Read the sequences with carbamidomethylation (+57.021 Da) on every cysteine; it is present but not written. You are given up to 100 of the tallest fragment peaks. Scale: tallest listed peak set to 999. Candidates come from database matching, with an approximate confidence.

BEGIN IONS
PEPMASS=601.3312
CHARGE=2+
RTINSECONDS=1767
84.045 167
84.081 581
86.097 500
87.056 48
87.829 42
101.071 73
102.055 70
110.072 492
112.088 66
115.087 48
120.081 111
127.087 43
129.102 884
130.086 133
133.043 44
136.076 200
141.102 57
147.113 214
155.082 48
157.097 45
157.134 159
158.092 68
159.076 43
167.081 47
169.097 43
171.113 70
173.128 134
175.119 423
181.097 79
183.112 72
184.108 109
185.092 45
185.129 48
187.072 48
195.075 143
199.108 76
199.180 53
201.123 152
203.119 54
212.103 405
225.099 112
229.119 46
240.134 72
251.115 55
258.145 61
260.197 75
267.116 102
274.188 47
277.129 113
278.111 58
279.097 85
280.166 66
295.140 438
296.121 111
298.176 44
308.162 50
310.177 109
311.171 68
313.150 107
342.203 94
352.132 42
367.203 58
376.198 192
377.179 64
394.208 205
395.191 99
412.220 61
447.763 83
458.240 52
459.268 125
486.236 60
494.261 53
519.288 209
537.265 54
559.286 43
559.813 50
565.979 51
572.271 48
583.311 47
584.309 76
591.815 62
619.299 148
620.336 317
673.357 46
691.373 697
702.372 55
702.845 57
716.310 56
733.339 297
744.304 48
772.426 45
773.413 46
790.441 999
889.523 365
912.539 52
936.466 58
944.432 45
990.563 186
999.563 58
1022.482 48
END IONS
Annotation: imm. L/I (86.097), a1 (87.056), imm. R-NH3 (112.088), y1-NH3 (158.092), int. TG (159.076), int. VA (171.113), int. TV-CO (173.128), y1 (175.119), int. PT-H2O (181.097), int. TV-H2O (183.112), a2 (184.108), b2-NH3 (195.075), int. PT (199.108), int. TV (201.123), b2 (212.103), int. GSI-H2O (240.134), int. GSI (258.145), int. PTV-H2O (280.166), b3-H2O (295.140), b3-NH3 (296.121), int. PTV (298.176), b3 (313.150), b4-H2O (394.208), b4-NH3 (395.191), b4 (412.220), b5-NH3 (494.261), y5 (519.288), y6 (620.336), y7-H2O (673.357), y7 (691.373), y8-H2O (772.426), y8-NH3 (773.413), y8 (790.441), y10 (990.563)
Assignment: NPTVVATGSISR
Confidence in the match: secure, 99%
Modified residues: none
Formula: C50H88N16O18
Monoisotopic mass: 1200.6463 Da
Mass error: +1.3 ppm
Matched intensity: 47%
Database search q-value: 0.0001
Order not fixed by the main ion series: N1-P2, G8-S11

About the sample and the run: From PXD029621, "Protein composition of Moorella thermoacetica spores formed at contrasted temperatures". The sample derives from Moorella thermoacetica ATCC 39073. Experimental condition: strain: ATCC 39073; material: spores; treatment: sporulation at 55 °C; medium: meat liver agar; extract: total spore protein extract. Cleavage enzyme: trypsin. For these measurements the instrument was Exactive Plus and fragmentation was done by HCD.